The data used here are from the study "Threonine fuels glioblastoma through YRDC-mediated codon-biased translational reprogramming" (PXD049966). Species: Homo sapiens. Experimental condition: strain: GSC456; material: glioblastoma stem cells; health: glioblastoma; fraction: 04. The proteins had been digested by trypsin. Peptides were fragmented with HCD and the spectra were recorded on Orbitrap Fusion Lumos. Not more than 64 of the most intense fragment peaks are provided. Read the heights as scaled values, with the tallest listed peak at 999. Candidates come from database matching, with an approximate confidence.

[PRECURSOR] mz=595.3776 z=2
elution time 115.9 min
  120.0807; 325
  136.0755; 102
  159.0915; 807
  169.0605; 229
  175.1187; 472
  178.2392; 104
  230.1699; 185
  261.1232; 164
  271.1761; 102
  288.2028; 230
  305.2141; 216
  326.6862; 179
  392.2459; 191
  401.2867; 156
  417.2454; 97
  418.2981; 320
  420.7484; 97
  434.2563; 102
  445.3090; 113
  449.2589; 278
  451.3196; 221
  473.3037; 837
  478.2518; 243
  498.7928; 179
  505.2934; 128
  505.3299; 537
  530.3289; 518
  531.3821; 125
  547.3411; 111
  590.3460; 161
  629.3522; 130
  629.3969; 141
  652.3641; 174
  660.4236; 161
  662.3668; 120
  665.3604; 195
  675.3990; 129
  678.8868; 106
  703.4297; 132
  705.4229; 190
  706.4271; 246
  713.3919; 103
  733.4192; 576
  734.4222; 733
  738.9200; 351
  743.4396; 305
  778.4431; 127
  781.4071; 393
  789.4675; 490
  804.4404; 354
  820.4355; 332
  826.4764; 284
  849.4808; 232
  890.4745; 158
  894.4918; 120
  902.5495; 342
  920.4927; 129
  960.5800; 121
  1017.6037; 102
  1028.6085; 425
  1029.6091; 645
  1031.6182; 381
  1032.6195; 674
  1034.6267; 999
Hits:
1) [+304.2071]-LLEELLR (65%)
2) [+304.2071]-ILEELLR (20%)
Assignments, taking the likeliest candidate: y1 at 175.1187; y2 at 288.2028; y3 at 401.2867; y4 at 530.3289; b1 at 418.2981; b2 at 531.3821; b3 at 660.4236; b4 at 789.4675; b5 at 902.5495; y2-NH3 at 271.1761; cleaved tag at 305.2141